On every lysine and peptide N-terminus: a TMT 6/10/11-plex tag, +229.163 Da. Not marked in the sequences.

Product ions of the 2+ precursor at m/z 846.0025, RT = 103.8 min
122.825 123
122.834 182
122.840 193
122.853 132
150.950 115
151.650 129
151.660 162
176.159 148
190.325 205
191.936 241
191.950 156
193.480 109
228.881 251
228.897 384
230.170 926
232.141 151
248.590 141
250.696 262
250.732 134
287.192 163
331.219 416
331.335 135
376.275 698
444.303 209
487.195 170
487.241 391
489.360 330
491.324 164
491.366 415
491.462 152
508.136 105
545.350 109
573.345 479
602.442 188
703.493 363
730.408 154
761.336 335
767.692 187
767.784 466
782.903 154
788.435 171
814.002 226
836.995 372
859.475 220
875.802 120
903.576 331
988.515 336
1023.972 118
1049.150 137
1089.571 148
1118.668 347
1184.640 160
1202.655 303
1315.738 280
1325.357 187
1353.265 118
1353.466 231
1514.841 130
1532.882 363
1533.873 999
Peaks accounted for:
ion	m/z
y1 +K	376.275
y2 +I	489.360
y3 +I	602.442
y4 +T	703.493
y6 +AE	903.576
y8 +SQ	1118.668
b1 +T	331.219
b2 +L	444.303
b3 +Q[Deamidated]	573.345
b5 +SQ	788.435
b6 +A	859.475
b7 +E	988.515
b8 +T	1089.571
b9 +I	1202.655
b10 +I	1315.738
b9-H2O	1184.640
a3	545.350
p-H2O²⁺	836.995
whole tag	230.170
Top hit: TLQ[Deamidated]SQAETIIK
Probability correct: 99%
Could also be: n/a
Mods: deamidation on Q3
Chemical formula: C69[13C]8H133N15[15N]2O24
Theoretical neutral mass: 1689.9918 Da
Error: -0.8 ppm
Explained intensity: 42%
Precursor neutral mass: 1689.990 Da
Stretches of unproven order: S4-Q5

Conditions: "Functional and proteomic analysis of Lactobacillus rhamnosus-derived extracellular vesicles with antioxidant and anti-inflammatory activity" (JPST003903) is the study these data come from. Source organism: Lacticaseibacillus rhamnosus. The study compares the proteomes of naturally secreted extracellular vesicles (EVs) and artificially generated cell-derived vesicles (CDVs) from a water kefir isolate of Lactobacillus rhamnosus. The vesicle types were also compared in antioxidant and anti-inflammatory cell assays. Six samples were TMT 6-plex labelled and pooled into one LC-MS/MS run. Vesicles lysed in 8 M urea, reduced with DTT, alkylated with iodoacetamide, trypsin digested, C18 desalted, TMT 6-plex labelled and pooled; nano-LC on PepMap C18 50 cm, 180 min gradient, Orbitrap Exploris 480. Conditions of this sample: strain: BS-Pro-8 (KCTC 15876BP); material: bacterial vesicles (extracellular vesicles and cell-derived vesicles, pooled); method: TMT 6-plex, nano-LC C18, Orbitrap Exploris 480; tmt channels: extracellular vesicles and cell-derived vesicles. Proteins were cut into peptides with trypsin. The method of fragmentation was HCD.